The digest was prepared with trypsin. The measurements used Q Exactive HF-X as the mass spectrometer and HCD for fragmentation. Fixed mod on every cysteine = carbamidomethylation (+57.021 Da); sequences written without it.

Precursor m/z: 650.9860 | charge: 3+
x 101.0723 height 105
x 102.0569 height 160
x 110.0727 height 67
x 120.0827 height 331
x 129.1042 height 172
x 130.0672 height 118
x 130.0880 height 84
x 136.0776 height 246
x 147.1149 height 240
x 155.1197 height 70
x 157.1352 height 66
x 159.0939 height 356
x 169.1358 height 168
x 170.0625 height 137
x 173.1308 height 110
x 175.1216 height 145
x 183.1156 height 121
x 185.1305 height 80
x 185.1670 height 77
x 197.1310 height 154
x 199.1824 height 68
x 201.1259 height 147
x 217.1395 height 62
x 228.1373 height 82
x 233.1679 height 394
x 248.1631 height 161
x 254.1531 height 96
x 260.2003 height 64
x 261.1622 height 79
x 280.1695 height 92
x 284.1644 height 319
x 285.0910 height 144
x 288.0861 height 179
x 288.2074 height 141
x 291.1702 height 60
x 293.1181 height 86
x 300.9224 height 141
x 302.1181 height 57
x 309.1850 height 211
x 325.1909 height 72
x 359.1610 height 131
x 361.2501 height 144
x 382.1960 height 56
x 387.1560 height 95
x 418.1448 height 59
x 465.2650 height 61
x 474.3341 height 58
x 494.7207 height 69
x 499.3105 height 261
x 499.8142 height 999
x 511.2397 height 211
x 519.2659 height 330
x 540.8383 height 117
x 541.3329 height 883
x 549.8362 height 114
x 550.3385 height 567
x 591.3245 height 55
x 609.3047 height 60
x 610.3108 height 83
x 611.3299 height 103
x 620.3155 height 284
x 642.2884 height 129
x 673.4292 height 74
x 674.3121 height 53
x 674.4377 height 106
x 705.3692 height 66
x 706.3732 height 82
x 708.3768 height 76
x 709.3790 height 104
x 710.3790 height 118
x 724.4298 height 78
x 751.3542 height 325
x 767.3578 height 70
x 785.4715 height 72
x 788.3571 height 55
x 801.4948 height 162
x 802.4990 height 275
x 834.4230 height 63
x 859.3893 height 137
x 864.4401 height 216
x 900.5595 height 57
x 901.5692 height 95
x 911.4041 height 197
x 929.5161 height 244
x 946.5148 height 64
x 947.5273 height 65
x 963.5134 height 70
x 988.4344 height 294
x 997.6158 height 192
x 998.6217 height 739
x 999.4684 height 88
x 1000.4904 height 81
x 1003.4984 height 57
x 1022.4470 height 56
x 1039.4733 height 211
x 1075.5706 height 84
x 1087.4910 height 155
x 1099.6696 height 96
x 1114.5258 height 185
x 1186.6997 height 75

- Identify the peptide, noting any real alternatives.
  1. MLHEYNAEVIMTPMGSK (0.99)

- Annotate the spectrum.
  102.0569 imm. E, 110.0727 imm. H, 129.1042 y1-H2O, 130.0880 y1-NH3, 136.0776 imm. Y, 147.1149 y1, 217.1395 a2, 291.1702 y3, 382.1960 b3, 494.7207 b8(2+), 511.2397 b4, 519.2659 y5, 620.3155 y6, 674.3121 b5, 751.3542 y7, 788.3571 b6, 859.3893 b7, 864.4401 y8, 963.5134 y9, 988.4344 b8
Likely also present: LSTPVQQALLTK (2+, m/z 649.90): 201.1259 b2, 248.1631 y2, 361.2501 y3, 474.3341 y4, 673.4292 y6, 801.4948 y7, 900.5595 y8, 997.6158 y9